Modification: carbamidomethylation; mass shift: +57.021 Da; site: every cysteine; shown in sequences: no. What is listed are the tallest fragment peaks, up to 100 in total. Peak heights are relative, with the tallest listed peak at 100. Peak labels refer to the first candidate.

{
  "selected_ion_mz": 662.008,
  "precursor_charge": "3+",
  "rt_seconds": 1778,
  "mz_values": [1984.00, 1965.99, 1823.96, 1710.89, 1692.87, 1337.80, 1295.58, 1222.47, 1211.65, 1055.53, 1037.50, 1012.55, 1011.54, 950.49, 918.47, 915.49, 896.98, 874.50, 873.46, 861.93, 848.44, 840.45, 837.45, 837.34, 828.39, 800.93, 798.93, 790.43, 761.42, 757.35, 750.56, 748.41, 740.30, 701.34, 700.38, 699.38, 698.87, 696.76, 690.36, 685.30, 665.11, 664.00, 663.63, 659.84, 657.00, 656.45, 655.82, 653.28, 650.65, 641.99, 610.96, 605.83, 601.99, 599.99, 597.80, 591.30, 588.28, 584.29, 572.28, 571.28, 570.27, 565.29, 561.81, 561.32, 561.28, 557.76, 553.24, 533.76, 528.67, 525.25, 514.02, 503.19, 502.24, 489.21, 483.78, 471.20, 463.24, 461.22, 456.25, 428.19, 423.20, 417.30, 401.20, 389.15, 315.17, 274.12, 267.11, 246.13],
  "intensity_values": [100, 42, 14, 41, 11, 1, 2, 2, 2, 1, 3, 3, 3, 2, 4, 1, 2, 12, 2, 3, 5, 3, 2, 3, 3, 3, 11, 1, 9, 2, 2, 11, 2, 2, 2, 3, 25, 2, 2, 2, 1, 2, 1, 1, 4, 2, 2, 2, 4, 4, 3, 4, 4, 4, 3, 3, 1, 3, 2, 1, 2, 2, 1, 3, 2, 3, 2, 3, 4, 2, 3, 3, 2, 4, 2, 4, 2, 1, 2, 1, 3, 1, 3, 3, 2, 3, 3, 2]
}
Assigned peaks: 761.42 (y6); 874.50 (y7 +L); 1011.54 (y8 +H); 605.83 (y10^2+ +AQ); 698.87 (y11^2+ +W); 748.41 (y12^2+ +V); 798.93 (y13^2+ +T); 1710.89 (y14 +N); 1823.96 (y15 +L); 274.12 (b2 +CL); 489.21 (b4 +NT); 588.28 (b5 +V); 655.82 (b11^2+); 561.81 (y9-NH3^2+); 690.36 (y11-NH3^2+); 790.43 (y13-NH3^2+); 1692.87 (y14-H2O); 471.20 (b4-H2O); 570.27 (b5-H2O); 246.13 (a2); 461.22 (a4); 1984.00 (parent); 315.17 (internal NTV); 1012.55 (y8 M+1)
Hits: {"CLNTVWAQHLSEELKR": "99%"}
Modified residues: only the fixed ones
Chemical formula: C86H138N26O26S
Calculated monoisotopic mass: 1982.9996 Da
Share of listed intensity explained: 58%
Cleavages seen: 10 of 15
Residues whose order the peaks leave open: A7-Q8, E12-R16

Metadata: Species sampled: Nicotiana benthamiana. Conditions of this sample: material: leaf; treatment: TurboID-EYFP-p14 (bait); extract: streptavidin enrichment of biotinylated proteins; dose: 200 µM biotin; time: 40 h post-infiltration plus 6 h biotin; method: timsTOF Pro 2, DDA. enzyme=trypsin.